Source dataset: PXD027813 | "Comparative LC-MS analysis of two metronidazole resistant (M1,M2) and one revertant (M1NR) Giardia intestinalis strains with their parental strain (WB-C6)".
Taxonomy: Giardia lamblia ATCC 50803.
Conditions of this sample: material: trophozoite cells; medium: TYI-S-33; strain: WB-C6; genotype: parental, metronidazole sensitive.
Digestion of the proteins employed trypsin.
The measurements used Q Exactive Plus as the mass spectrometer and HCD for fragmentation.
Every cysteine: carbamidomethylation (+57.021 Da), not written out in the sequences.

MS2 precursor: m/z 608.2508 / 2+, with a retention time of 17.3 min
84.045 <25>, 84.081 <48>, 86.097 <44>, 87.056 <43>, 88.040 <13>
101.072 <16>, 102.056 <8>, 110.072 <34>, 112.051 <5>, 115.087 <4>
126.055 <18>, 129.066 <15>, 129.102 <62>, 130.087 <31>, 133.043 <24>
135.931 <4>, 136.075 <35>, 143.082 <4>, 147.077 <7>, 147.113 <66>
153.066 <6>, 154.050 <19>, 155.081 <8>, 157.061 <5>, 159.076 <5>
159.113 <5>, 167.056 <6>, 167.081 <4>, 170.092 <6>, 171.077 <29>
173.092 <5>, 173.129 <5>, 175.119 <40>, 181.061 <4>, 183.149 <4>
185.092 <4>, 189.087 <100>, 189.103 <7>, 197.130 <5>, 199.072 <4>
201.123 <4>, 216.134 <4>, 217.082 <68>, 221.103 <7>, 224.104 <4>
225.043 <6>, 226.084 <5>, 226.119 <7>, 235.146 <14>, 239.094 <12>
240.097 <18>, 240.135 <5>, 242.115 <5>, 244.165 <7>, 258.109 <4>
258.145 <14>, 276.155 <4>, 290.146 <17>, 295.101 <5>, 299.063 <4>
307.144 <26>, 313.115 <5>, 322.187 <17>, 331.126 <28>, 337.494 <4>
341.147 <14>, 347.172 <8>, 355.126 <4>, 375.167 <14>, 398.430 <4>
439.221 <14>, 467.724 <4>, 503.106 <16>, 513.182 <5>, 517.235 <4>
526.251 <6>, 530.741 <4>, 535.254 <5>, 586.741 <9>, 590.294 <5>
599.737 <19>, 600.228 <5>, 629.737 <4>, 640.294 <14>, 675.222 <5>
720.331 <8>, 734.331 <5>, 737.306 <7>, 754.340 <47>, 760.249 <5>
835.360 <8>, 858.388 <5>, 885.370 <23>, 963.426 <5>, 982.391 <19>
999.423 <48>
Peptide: SENMNNSYEK - 99%
Chemical formula: C48H74N14O21S | Monoisotopic mass: 1214.4874 Da | Mass error: -0.3 ppm | Cleavages seen: 8 of 9 | From protein: Coiled-coil protein (GL50803_009515, A8BNH0) | Protein positions: 1183-1192
Peak labels: 84.045 Imm-E-H2O; 84.081 Imm-K-NH3; 87.056 Imm-N; 102.056 Imm-E; 129.102 y(1)-H2O; 130.087 y(1)-NH3; 136.075 Imm-Y; 147.113 y(1); 189.087 a(2); 199.072 b(2)-H2O; 217.082 b(2); 258.145 y(2)-H2O; 276.155 y(2); 313.115 b(3)-H2O; 331.126 b(3); 439.221 y(3); 526.251 y(4); 599.737 precursor-NH3^2+; 640.294 y(5); 737.306 y(6)-NH3; 754.340 y(6); 885.370 y(7); 982.391 y(8)-NH3; 999.423 y(8)